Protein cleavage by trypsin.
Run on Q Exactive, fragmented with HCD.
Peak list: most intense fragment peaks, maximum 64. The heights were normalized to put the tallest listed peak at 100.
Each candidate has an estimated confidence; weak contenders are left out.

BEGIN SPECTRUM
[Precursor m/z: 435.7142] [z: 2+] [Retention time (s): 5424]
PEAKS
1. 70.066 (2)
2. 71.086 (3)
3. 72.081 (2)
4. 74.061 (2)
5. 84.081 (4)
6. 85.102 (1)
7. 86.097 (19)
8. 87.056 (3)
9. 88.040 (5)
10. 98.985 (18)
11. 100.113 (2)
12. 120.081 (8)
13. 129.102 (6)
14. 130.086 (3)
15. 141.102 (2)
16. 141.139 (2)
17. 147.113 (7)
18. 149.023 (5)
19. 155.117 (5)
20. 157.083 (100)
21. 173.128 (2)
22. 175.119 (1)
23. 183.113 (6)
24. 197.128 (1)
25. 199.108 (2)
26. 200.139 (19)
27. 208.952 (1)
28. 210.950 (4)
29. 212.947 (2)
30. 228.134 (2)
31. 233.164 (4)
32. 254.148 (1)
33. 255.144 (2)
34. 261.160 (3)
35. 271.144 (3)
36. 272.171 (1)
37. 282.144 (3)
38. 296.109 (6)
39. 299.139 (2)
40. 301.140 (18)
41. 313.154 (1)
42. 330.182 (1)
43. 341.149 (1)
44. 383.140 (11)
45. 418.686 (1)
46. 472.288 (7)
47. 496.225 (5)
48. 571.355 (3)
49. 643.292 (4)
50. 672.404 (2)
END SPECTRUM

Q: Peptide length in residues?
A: 7 residues long.

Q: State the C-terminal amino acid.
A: Residue: lysine (K).

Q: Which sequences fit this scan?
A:
1. NLFISC(mmts)K | 99%

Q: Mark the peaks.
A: 84.08 imm K-NH3; 86.10 imm L/I; 87.06 a1; 120.08 imm F; 129.10 y1-H2O; 130.09 y1-NH3; 147.11 y1; 200.14 a2; 228.13 b2; 296.11 y2; 383.14 y3; 496.23 y4; 643.29 y5

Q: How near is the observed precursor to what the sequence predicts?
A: We calculate m/z 435.7142, so the error is -0.1 ppm.

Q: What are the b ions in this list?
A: b2.

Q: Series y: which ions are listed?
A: y1, y2, y3, y4 and y5.